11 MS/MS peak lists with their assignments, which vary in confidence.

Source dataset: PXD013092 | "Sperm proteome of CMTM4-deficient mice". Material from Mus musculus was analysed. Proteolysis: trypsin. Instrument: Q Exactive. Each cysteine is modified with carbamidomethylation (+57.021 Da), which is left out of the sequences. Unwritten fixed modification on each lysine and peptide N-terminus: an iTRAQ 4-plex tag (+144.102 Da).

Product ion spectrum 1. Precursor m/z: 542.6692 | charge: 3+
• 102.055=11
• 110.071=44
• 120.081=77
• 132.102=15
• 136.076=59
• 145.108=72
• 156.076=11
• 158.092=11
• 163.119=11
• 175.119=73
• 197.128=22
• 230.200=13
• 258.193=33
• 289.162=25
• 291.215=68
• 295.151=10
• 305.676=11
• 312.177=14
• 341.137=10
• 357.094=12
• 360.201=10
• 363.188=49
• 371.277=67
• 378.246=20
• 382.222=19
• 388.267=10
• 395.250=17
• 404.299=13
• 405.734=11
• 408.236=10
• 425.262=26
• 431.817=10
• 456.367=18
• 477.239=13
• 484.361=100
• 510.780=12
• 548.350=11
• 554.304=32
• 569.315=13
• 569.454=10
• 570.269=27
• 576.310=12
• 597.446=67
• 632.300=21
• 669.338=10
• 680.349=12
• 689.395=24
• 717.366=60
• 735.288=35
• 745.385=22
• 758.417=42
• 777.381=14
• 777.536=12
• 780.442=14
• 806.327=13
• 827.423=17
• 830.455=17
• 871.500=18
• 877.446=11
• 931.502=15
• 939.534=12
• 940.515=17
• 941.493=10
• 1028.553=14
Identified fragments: 175.119 [y1] | 312.177 [y2] | 425.262 [y3] | 554.304 [y4] | 717.366 [y5] | 830.455 [y6] | 931.502 [y7] | 1028.553 [y8] | 258.193 [b1] | 371.277 [b2] | 484.361 [b3] | 597.446 [b4] | 158.092 [y1-NH3] | 295.151 [y2-NH3] | 408.236 [y3-NH3] | 777.536 [b6-H2O] | 230.200 [a1] | 456.367 [a3] | 569.454 [a4] | 102.055 [Imm-E] | 110.071 [Imm-H] | 136.076 [Imm-Y] | 145.108 [tag ion]
Candidate: LILLPTLYEIHR selected as M+1 99%
Modifications: only the fixed ones
Molecular formula: C75[13C]3H129N18[15N]O18
Theoretical neutral mass: 1623.9834 Da
Intensity explained: 50%
Order not shown by the fragments: none

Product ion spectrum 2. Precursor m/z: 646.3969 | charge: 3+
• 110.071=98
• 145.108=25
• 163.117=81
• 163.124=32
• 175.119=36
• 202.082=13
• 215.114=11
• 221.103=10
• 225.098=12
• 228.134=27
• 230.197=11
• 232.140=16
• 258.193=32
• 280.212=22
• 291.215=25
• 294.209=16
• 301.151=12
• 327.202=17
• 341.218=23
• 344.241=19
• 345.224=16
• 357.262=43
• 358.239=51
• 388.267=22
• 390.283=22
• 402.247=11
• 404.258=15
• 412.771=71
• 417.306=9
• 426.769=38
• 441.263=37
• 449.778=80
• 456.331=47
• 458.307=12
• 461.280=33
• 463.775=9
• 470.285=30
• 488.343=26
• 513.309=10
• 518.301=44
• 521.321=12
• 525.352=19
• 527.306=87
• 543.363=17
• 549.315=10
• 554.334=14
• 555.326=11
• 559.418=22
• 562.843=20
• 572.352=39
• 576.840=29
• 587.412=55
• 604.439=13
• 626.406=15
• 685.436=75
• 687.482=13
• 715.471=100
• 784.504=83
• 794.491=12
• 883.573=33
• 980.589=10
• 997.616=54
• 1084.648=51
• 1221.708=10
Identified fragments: 175.119 [y1] | 232.140 [y2] | 345.224 [y3] | 458.307 [y4] | 572.352 [y5] | 685.436 [y6] | 784.504 [y7] | 883.573 [y8] | 997.616 [y9] | 1084.648 [y10] | 1221.708 [y11] | 417.306 [b1] | 488.343 [b2] | 587.412 [b3] | 294.209 [b3^2+] | 715.471 [b4] | 358.239 [b4^2+] | 426.769 [b5^2+] | 470.285 [b6^2+] | 527.306 [b7^2+] | 576.840 [b8^2+] | 215.114 [y2-NH3] | 555.326 [y5-NH3] | 980.589 [y9-NH3] | 461.280 [b6-H2O^2+] | 518.301 [b7-H2O^2+] | 559.418 [a3] | 202.082 [int SN] | 225.098 [int HS] | 228.134 [int VQ] | 301.151 [int SNV] | 327.202 [int VIN] | 341.218 [int INL] | 110.071 [Imm-H] | 145.108 [tag ion]
Candidate: KAVQHSNVVINLIGR selected as M+1 99%
Modifications: only the fixed ones
Molecular formula: C80[13C]6H150N26[15N]2O22
Theoretical neutral mass: 1935.1621 Da
Intensity explained: 62%
Order not shown by the fragments: none

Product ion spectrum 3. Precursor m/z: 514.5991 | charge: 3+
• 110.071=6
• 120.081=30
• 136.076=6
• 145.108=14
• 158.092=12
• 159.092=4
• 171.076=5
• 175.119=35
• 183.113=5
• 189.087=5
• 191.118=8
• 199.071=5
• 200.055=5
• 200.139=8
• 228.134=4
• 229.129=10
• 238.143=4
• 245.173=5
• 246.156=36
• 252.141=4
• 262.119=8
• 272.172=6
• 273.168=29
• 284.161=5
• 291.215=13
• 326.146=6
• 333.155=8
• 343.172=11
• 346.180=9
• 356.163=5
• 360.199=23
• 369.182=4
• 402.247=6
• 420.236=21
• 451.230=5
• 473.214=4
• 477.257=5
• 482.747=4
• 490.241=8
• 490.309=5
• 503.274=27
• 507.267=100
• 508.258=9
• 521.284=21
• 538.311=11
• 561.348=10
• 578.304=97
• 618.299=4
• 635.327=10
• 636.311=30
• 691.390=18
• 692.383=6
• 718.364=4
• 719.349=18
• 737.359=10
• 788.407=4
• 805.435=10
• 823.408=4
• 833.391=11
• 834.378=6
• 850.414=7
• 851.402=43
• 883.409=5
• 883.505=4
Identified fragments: 175.119 [y1] | 246.156 [y2] | 360.199 [y3] | 507.267 [y4] | 578.304 [y5] | 691.390 [y6] | 805.435 [y7] | 273.168 [b1] | 420.236 [b2] | 521.284 [b3] | 636.311 [b4] | 737.359 [b5] | 851.402 [b6] | 158.092 [y1-NH3] | 229.129 [y2-NH3] | 343.172 [y3-NH3] | 490.241 [y4-NH3] | 788.407 [y7-NH3] | 503.274 [b3-H2O] | 618.299 [b4-H2O] | 719.349 [b5-H2O] | 833.391 [b6-H2O] | 834.378 [b6-NH3] | 245.173 [a1] | 823.408 [a6] | 200.139 [int NL-CO] | 228.134 [int NL] | 262.119 [int FN] | 333.155 [int AFN] | 120.081 [Imm-F] | 145.108 [tag ion]
Candidate: QFTN(deam)TNLAFNAR 98%
Modifications: deamidation on N4
Molecular formula: C65[13C]3H104N19[15N]O21
Theoretical neutral mass: 1540.7756 Da
Intensity explained: 77%
Order not shown by the fragments: none

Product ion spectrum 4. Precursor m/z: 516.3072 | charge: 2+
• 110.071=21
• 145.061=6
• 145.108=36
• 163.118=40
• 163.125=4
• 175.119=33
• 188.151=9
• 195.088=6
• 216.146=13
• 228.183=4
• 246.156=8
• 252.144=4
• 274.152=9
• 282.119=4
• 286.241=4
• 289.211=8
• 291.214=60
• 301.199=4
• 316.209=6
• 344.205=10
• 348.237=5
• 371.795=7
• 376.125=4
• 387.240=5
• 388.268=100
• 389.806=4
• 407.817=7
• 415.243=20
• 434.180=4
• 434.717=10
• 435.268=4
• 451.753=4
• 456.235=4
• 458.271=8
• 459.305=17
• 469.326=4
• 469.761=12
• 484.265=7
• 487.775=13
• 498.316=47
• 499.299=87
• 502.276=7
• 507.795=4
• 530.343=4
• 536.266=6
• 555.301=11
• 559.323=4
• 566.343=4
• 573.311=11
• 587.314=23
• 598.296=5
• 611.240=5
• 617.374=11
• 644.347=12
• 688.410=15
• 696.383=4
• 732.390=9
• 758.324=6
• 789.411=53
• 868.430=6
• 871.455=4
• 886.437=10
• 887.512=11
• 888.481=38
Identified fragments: 291.214 [y1] | 388.268 [y2] | 459.305 [y3] | 530.343 [y4] | 617.374 [y5] | 688.410 [y6] | 216.146 [b1] | 344.205 [b2] | 415.243 [b3] | 502.276 [b4] | 573.311 [b5] | 644.347 [b6] | 484.265 [b4-H2O] | 555.301 [b5-H2O] | 188.151 [a1] | 316.209 [a2] | 507.795 [p-NH3^2+] | 145.108 [tag ion]
Candidate: AQASAAPK 99%
Modifications: only the fixed ones
Molecular formula: C39[13C]6H78N12[15N]2O13
Theoretical neutral mass: 1030.6015 Da
Intensity explained: 38%
Order not shown by the fragments: none

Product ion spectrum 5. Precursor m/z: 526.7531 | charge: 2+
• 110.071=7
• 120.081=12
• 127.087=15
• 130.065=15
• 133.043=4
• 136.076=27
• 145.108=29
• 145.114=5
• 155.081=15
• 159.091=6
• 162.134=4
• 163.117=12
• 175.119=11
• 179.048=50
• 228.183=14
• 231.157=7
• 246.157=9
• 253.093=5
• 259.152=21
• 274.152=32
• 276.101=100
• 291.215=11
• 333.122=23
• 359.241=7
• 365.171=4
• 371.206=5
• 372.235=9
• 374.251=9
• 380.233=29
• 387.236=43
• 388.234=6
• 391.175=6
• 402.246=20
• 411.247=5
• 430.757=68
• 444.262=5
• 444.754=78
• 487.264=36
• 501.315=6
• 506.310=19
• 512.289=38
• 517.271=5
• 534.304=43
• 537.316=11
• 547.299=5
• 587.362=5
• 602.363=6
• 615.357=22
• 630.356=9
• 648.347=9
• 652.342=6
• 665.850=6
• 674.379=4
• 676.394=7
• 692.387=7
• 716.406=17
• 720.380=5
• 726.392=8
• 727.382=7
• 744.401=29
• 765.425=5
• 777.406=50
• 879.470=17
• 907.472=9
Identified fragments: 179.048 [y1] | 276.101 [y2] | 333.122 [y3] | 274.152 [b1] | 387.236 [b2] | 534.304 [b3] | 720.380 [b4] | 777.406 [b5] | 246.157 [a1] | 359.241 [a2] | 506.310 [a3] | 692.387 [a4] | 391.175 [int FWG] | 120.081 [Imm-F] | 133.043 [Imm-C(cam)] | 159.091 [Imm-W] | 145.108 [tag ion]
Candidate: EIFWGPC 98%
Modifications: only the fixed ones
Molecular formula: C47[13C]3H69N10[15N]O12S
Theoretical neutral mass: 1051.4919 Da
Intensity explained: 40%
Order not shown by the fragments: none

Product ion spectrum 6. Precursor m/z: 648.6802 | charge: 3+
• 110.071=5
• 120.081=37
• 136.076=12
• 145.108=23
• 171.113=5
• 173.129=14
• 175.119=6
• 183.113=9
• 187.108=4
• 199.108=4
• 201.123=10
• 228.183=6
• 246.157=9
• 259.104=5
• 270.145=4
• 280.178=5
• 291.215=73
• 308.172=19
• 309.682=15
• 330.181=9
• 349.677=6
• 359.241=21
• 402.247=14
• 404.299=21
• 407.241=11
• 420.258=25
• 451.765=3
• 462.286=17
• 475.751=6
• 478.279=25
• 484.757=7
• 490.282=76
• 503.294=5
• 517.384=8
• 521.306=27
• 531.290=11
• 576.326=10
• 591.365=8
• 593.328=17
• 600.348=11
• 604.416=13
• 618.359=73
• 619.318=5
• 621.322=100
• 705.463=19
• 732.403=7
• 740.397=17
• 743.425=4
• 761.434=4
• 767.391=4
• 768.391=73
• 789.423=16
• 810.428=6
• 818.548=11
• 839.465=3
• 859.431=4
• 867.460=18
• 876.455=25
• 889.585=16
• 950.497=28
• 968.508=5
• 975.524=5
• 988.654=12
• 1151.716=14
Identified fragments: 291.215 [y1] | 420.258 [y2] | 521.306 [y3] | 618.359 [y4] | 309.682 [y4^2+] | 732.403 [y5] | 789.423 [y6] | 876.455 [y7] | 975.524 [y8] | 246.157 [b1] | 359.241 [b2] | 490.282 [b3] | 621.322 [b4] | 768.391 [b5] | 867.460 [b6] | 968.508 [b7] | 402.247 [y2-H2O] | 503.294 [y3-H2O] | 600.348 [y4-H2O] | 859.431 [y7-NH3] | 950.497 [b7-H2O] | 462.286 [a3] | 593.328 [a4] | 740.397 [a5] | 839.465 [a6] | 171.113 [int PT-CO] | 173.129 [int VT-CO] | 183.113 [int VT-H2O] | 187.108 [int VS] | 199.108 [int PT] | 201.123 [int VT] | 259.104 [int SGN] | 120.081 [Imm-F] | 145.108 [tag ion]
Candidate: TLMMFVTVSGNPTEK selected as M+1 99%
Modifications: only the fixed ones
Molecular formula: C80[13C]6H143N19[15N]2O25S2
Theoretical neutral mass: 1942.0147 Da
Intensity explained: 73%
Order not shown by the fragments: none

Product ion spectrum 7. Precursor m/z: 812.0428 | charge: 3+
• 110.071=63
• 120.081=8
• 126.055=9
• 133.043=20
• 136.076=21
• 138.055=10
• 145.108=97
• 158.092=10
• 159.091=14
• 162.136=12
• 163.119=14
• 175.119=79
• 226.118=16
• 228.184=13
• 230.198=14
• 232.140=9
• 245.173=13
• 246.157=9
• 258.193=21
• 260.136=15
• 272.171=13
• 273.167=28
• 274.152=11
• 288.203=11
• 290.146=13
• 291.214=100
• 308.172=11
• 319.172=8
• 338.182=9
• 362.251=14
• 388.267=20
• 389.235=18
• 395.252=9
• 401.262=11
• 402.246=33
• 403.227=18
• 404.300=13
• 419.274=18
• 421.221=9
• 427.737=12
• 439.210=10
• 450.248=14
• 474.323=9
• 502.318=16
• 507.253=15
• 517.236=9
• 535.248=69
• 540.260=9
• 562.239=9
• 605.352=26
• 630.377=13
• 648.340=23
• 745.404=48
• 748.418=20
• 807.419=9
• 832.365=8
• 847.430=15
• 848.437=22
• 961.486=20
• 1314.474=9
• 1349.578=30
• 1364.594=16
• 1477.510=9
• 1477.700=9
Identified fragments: 291.214 [y1] | 419.274 [y2] | 605.352 [y3] | 807.419 [y5] | 961.486 [y7] | 258.193 [b1] | 389.235 [b2] | 502.318 [b3] | 630.377 [b4] | 745.404 [b5] | 401.262 [y2-H2O] | 402.246 [y2-NH3] | 230.198 [a1] | 474.323 [a3] | 110.071 [Imm-H] | 133.043 [Imm-C(cam)] | 159.091 [Imm-W] | 145.108 [tag ion]
Candidate: LMLQDHCCGVN(deam)GPSDWQK 90%
Modifications: deamidation on N11
Molecular formula: C97[13C]6H160N28[15N]2O32S3
Theoretical neutral mass: 2433.1119 Da
Intensity explained: 43%
Order not shown by the fragments: H6-N11, G12-P13, S14-D15

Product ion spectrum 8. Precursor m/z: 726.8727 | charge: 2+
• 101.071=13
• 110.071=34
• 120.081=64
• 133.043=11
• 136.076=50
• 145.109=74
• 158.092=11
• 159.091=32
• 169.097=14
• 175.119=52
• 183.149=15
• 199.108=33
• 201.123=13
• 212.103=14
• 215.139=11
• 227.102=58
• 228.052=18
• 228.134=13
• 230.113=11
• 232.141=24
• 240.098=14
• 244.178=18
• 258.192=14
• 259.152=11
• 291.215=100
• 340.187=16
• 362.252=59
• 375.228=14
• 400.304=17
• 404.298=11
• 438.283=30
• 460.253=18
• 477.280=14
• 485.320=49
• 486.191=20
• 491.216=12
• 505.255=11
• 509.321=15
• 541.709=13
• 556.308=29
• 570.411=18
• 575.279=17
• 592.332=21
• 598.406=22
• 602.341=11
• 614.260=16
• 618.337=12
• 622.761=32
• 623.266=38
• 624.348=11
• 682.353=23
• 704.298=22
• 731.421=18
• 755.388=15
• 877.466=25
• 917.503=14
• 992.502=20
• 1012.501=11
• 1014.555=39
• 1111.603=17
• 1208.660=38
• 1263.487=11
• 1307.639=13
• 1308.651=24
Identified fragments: 175.119 [y1] | 602.341 [y5] | 877.466 [y7] | 992.502 [y8] | 232.141 [b1] | 460.253 [b3] | 575.279 [b4] | 158.092 [y1-NH3] | 101.071 [Imm-Q] | 120.081 [Imm-F] | 159.091 [Imm-W] | 145.109 [tag ion]
Candidate: SLDDFQAWLGR selected as M+1 65%

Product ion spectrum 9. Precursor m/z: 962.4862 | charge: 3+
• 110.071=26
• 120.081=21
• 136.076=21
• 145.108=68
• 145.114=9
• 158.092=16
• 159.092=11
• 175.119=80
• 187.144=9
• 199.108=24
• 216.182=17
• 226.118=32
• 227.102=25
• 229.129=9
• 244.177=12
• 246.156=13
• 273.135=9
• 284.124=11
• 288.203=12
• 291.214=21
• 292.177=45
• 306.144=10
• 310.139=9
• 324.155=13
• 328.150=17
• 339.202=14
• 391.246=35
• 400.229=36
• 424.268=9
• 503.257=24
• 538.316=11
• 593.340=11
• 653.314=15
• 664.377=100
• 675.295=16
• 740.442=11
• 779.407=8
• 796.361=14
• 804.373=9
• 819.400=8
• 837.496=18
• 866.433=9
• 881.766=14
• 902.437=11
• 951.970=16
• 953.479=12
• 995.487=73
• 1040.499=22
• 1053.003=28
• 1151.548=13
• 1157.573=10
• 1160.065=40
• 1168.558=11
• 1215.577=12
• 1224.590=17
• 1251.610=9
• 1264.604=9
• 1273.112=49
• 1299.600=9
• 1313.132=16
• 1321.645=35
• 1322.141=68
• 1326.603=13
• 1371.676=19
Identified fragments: no assignments
Candidate: unidentified

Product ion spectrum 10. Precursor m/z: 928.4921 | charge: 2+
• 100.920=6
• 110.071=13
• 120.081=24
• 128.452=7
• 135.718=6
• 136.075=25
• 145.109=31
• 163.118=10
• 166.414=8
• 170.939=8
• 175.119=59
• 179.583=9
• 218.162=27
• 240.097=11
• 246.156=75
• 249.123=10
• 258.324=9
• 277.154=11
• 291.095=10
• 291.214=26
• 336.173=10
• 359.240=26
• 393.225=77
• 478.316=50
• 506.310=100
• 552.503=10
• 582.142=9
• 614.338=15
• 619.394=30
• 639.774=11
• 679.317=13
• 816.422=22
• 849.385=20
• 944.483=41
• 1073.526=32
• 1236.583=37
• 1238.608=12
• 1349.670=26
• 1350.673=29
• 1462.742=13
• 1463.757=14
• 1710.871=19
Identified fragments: 175.119 [y1] | 359.240 [y3] | 816.422 [y7] | 944.483 [y8] | 1073.526 [y9] | 1236.583 [y10] | 1349.670 [y11] | 1462.742 [y12] | 246.156 [b1] | 393.225 [b2] | 506.310 [b3] | 619.394 [b4] | 1350.673 [b10-NH3] | 218.162 [a1] | 478.316 [a3] | 277.154 [int LY] | 120.081 [Imm-F] | 136.075 [Imm-Y] | 145.109 [tag ion] | 1463.757 [y12 iso1]
Candidate: TFLLYEQAQEEIAR selected as M+1 99%
Modifications: only the fixed ones
Molecular formula: C81[13C]3H131N20[15N]O26
Theoretical neutral mass: 1853.9645 Da
Intensity explained: 75%
Order not shown by the fragments: A8-E11, I12-A13

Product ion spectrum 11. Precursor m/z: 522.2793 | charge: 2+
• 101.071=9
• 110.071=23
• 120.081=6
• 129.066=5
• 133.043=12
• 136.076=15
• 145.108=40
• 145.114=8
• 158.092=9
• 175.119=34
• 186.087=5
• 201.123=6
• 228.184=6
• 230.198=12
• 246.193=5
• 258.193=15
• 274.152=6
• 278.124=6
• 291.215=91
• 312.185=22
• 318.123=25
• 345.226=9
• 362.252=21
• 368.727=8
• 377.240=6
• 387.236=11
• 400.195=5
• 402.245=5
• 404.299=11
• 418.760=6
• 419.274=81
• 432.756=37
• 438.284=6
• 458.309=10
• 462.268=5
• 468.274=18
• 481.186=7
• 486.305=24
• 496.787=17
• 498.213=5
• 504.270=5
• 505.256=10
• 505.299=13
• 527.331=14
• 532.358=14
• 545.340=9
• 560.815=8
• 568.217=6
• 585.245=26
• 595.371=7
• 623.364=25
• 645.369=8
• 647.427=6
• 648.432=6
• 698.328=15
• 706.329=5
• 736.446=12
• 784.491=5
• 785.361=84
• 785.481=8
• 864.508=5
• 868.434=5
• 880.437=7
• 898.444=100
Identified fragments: 175.119 [y1] | 498.213 [y3] | 585.245 [y4] | 698.328 [y5] | 785.361 [y6] | 258.193 [b1] | 345.226 [b2] | 458.309 [b3] | 545.340 [b4] | 868.434 [b6] | 158.092 [y1-NH3] | 318.123 [y2-NH3] | 481.186 [y3-NH3] | 568.217 [y4-NH3] | 527.331 [b4-H2O] | 230.198 [a1] | 133.043 [Imm-C(cam)] | 136.076 [Imm-Y] | 145.108 [tag ion]
Candidate: LSISYCR selected as M+1 98%
Modifications: only the fixed ones
Molecular formula: C42[13C]3H75N12[15N]O13S
Theoretical neutral mass: 1041.5399 Da
Intensity explained: 33%
Order not shown by the fragments: Y5-C6